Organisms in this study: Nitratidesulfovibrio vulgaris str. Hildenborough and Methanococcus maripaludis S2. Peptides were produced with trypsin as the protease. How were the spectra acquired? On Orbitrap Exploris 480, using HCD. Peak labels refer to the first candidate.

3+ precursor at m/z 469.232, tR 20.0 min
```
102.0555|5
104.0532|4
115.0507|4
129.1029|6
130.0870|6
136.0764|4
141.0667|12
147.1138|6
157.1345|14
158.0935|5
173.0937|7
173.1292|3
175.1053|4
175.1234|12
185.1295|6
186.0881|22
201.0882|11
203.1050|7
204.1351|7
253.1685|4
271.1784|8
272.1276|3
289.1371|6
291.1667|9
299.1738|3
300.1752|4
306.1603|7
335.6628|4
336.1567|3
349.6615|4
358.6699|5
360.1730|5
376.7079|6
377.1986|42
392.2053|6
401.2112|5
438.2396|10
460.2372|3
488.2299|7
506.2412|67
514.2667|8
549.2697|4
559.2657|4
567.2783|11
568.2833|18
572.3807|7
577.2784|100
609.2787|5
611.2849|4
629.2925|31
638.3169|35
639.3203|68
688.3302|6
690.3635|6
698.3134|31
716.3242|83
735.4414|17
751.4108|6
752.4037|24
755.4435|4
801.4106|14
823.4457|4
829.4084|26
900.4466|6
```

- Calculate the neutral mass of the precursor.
  Neutral mass = 3 × (m/z − 1.00728) = 1404.674 Da.

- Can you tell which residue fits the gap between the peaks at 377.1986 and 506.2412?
  The observed gap, 129.0426, agrees with the residue mass of glutamate (E), 129.0426.

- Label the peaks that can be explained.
  306.16 → y2
377.20 → y3
506.24 → y4
577.28 → y5
690.36 → y6
514.27 → b4
629.29 → b5
716.32 → b6
358.67 → b6^2
829.41 → b7
900.45 → b8
158.09 → y1-NH3
360.17 → y3-NH3
488.23 → y4-H2O
559.27 → y5-H2O
253.17 → b2-NH3
611.28 → b5-H2O
698.31 → b6-H2O
349.66 → b6-H2O^2
688.33 → a6
801.41 → a7
157.13 → int. LA-CO
173.09 → int. AE-CO
185.13 → int. LA
201.09 → int. AE
272.13 → int. AEA
102.06 → imm(E)
104.05 → imm(M)

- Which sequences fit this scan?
  LREDDSLAEAMR (near certain, 99%)

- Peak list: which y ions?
  y2, y3, y4, y5 and y6.

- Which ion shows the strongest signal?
  Ion: y5. m/z: 577.2784. Corresponds to the last 5 residues (AEAMR), charge 1+.